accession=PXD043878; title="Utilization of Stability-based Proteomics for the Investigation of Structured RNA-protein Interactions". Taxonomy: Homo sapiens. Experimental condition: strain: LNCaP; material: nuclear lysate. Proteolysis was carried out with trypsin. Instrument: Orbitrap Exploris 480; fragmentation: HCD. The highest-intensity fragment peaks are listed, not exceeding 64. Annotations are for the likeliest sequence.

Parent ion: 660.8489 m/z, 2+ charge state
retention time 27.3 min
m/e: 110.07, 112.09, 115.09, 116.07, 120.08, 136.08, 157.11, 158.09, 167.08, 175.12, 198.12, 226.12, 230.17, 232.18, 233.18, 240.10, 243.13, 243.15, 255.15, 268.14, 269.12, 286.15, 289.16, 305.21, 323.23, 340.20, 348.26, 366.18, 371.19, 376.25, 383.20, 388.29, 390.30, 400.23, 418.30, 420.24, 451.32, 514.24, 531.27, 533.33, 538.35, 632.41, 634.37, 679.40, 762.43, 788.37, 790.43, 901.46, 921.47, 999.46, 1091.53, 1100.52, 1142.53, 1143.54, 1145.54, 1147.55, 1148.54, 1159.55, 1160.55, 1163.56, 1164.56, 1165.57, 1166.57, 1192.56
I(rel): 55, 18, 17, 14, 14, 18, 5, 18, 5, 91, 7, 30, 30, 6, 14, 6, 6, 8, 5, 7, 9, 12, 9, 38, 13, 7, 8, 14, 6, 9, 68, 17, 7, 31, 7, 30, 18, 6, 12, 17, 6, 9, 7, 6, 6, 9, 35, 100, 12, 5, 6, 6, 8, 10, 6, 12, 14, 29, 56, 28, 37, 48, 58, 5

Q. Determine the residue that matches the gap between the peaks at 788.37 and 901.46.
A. Spacing 113.09 -> leucine or isoleucine (L/I), residue mass 113.08.

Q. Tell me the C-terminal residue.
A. Arginine, written R.

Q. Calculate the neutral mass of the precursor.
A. 1319.683 Da, calculated as (m/z − 1.00728) × 2.

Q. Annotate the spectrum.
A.
m/z 175.12: y1
m/z 400.23: y3
m/z 531.27: y4
m/z 788.37: y6
m/z 901.46: y7
m/z 420.24: b1
m/z 533.33: b2
m/z 790.43: b4
m/z 921.47: b5
m/z 157.11: y1-H2O
m/z 158.09: y1-NH3
m/z 286.15: y2-NH3
m/z 383.20: y3-NH3
m/z 514.24: y4-NH3
m/z 634.37: a3
m/z 762.43: a4
m/z 371.19: internal LEQ
m/z 112.09: immonium R-NH3
m/z 305.21: intact tag

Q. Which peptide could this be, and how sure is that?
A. {"[TMTpro]-DLEQMPQR": 0.99}

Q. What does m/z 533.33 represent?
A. m/z 533.33, ion b2, the first 2 residues (DL), charge 1+.

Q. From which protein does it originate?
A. Protein IWS1 homolog (IWS1, Q96ST2), residues 708 to 715.

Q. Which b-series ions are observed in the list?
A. b1, b2, b4 and b5.

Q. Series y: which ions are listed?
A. y1, y3, y4, y6 and y7.